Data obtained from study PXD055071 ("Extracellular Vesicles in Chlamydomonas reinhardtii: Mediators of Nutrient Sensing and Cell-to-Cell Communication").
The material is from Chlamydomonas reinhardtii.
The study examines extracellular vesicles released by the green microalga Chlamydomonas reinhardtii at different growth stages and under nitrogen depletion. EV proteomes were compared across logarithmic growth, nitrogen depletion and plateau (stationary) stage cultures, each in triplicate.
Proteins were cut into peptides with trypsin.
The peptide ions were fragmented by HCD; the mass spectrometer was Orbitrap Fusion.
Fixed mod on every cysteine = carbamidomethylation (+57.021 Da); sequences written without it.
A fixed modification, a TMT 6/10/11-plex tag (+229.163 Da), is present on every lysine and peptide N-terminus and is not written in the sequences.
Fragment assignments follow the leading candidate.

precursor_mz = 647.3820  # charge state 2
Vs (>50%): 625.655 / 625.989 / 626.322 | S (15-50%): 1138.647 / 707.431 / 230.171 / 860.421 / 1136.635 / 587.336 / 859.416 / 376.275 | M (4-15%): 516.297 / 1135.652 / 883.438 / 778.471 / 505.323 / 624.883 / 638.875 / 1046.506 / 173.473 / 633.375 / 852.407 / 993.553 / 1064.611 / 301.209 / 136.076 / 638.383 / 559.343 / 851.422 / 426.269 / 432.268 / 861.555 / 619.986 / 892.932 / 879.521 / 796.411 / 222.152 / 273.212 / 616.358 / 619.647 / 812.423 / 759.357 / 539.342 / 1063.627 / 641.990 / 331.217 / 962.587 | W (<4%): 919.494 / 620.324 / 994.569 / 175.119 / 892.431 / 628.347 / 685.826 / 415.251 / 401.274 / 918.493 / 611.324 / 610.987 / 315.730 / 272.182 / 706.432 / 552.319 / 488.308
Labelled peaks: y4 (707.431); intact tag (230.171); b4 (587.336); y1 (376.275); b3 (516.297); y5 (778.471); precursor-NH3^2 (638.875); y7 (993.553); b1 (301.209); imm(Y) (136.076); precursor-H2O^2 (638.383); a4 (559.343); y6 (879.521); a1 (273.212); y2 (539.342); b7 M+1 (919.494); b2 (415.251); b7 (918.493); a3 (488.308)
Top hit: ANTAPAYK
Est. probability: 0.99
Elemental formula: C53[13C]8H98N12[15N]2O16
Calculated mass: 1292.7494 Da
Explained intensity: 26%
Measured neutral mass: 1292.749 Da
Specificity: one end was not made by the enzyme
Residues the ladder does not order: P5-A6